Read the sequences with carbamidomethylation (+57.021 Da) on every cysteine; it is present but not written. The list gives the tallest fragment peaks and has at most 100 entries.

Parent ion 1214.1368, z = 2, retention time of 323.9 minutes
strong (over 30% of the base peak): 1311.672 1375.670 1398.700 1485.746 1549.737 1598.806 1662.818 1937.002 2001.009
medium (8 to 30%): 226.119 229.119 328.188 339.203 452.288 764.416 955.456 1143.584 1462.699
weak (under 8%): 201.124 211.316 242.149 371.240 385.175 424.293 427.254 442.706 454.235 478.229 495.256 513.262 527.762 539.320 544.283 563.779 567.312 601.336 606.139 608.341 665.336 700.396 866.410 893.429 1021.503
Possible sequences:
- DLVVPQLISSPAWQEVTEM(+15.99)LR 0.98
Elemental formula: C108H175N27O34S
Calculated monoisotopic mass: 2426.2515 Da
Intensity explained: 66%
Bond coverage: 10 of 20
Organism: Toxoplasma gondii
Measured neutral mass: 2426.259 Da
Stretches of unproven order: D1-L2, P5-L7, P11-W13, E15-V16, T17-R21
What each peak is: y11 = 1375.670; y11-CH4SO = 1311.672; y13 = 1549.737; y17 = 2001.009; y14 = 1662.818; y12-CH4SO = 1398.700; y12 = 1462.699; b3 = 328.188; int. PQL = 339.203; b2 = 229.119; int. PQ = 226.119; int. PQLI = 452.288; y9-CH4SO = 1143.584; y8 = 1021.503; y7 = 893.429; y5 = 665.336; a2 = 201.124; int. PQLIS = 539.320; b4 = 427.254; y6-CH4SO = 700.396; y3-CH4SO = 371.240; int. QL = 242.149

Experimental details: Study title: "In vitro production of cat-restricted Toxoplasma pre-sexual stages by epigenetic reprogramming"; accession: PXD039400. Species listed for the study: Homo sapiens and Toxoplasma gondii RH. Protein cleavage by trypsin. Instrument | Q Exactive HF.